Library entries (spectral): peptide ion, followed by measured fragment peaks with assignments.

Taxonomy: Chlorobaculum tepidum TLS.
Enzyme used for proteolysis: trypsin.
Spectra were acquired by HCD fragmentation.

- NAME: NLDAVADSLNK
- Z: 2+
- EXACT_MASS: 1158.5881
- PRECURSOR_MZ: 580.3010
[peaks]
183.113;216 <int(SL-H2O)>, 183.149;60
185.165;96, 187.071;45 <int(DA)>
199.108;96, 199.180;74
200.139;999 <a2>, 201.123;72 <int(SL)>
205.118;73, 211.108;105 <b2-NH3>
213.087;40, 213.159;152
223.108;51, 226.119;80
227.103;137, 227.175;99
228.134;367 <b2>, 229.119;54 <int(LD)>
242.150;46 <int(AVA)>, 244.129;71 <y2-NH3>
251.103;198, 261.156;223 <y2>
262.140;79, 274.103;68 <int(ADS)>
284.124;85, 286.140;96 <int(DAV)>
303.130;49, 326.135;63 <b3-NH3>
343.162;155 <b3>, 360.990;41
361.208;44, 368.182;115
369.177;75, 374.240;66 <y3>
414.199;68 <b4>, 418.722;57
445.173;77, 461.273;170 <y4>
472.243;40, 489.267;68
514.756;45, 516.266;51
523.763;186, 541.223;44
558.257;51, 559.235;46
576.300;100 <y5>, 602.353;162
631.297;46, 647.337;364 <y6>
739.386;43, 744.384;44
746.407;221 <y7>, 817.443;246 <y8>
820.421;132, 836.441;151
857.460;53, 931.464;60
932.471;689 <y9>, 949.463;115
1002.791;40, 1046.515;93
1055.540;144, 1125.526;74
END
Assignment confidence: 99%